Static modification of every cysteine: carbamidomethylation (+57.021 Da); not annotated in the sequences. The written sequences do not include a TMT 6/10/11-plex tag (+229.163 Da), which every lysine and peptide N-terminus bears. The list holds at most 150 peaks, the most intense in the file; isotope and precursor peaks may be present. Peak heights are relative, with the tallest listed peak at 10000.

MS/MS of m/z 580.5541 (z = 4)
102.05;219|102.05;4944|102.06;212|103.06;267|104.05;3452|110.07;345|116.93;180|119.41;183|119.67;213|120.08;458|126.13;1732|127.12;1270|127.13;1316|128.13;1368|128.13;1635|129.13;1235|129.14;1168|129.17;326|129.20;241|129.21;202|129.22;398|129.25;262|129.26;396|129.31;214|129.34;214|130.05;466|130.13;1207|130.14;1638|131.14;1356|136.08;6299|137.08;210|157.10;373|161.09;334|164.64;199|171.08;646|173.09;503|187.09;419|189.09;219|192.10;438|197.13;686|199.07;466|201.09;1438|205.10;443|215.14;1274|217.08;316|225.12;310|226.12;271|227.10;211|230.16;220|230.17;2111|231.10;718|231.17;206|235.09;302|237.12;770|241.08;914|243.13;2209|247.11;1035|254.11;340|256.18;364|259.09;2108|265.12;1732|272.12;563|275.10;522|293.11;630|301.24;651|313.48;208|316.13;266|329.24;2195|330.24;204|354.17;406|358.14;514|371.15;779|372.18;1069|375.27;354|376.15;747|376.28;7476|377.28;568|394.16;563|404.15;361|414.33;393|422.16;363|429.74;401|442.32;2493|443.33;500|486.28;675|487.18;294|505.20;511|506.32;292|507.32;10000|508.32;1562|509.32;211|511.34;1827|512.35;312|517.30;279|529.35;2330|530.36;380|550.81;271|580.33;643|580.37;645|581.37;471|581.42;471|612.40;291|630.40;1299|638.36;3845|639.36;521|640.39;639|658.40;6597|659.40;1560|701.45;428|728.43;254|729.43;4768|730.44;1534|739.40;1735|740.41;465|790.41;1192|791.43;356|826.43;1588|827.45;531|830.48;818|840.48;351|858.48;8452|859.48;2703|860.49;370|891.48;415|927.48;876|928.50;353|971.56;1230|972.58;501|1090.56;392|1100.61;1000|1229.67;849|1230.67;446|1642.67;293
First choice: VISEAELEEYTSTMMK - high
Modifications: only the fixed ones | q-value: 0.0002 | Source protein: Secretagogin (Scgn, F1LN07) | Location: 144-159
Assignments:
Imm-E 102.05
Imm-E 13C 103.06
Imm-M 104.05
reporter 126.13
reporter 127.12
reporter 127.13
reporter 128.13
reporter 128.13
reporter 129.13
reporter 129.14
reporter 130.13
reporter 130.14
reporter 131.14
Imm-Y 136.08
Imm-Y 13C 137.08
internal TS-28 161.09
internal TS-18 171.08
internal EA-28 173.09
internal TS 189.09
internal SE-18 199.07
internal EA 201.09
internal EL-28 215.14
internal SE 217.08
internal EL-18 225.12
whole tag 230.17
internal EE-28 231.10
whole tag 13C 231.17
internal YT-28 237.12
internal EE-18 241.08
internal EL 243.13
internal YT-18 247.11
internal EE 259.09
internal YT 265.12
internal EY-18 275.10
internal EY 293.11
a1 301.24
b1 329.24
b1 13C 330.24
internal ELE-18 354.17
internal ELE 372.18
internal EYT-18 376.15
y1 376.28
y1 13C 377.28
internal EYT 394.16
internal EEY-18 404.15
a2 414.33
internal EEY 422.16
b2 442.32
b2 13C 443.33
y2 507.32
y2 13C 508.32
y2 13C2 509.32
b3-18 511.34
b3-18 13C 512.35
b3 529.35
b3 13C 530.36
a4 630.40
y3 638.36
y3 13C 639.36
b4-18 640.39
b4 658.40
b4 13C 659.40
b5 729.43
b5 13C 730.44
y4 739.40
y4 13C 740.41
y5 826.43
a6 830.48
b6 858.48
b6 13C 859.48
y6 927.48
b7 971.56
b8 1100.61

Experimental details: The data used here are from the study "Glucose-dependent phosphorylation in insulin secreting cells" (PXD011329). The biological material was derived from Rattus norvegicus. Experimental condition: strain: INS-1E; material: cell lysate; medium: Krebs-Ringer bicarbonate HEPES buffer; extract: TiO2 phosphopeptide-enriched; multiplexed conditions: high glucose 16.7 mM and low glucose 2.5 mM at 5, 30 and 60 min. The proteins were cleaved with trypsin. The instrument in this experiment was LTQ Orbitrap Elite.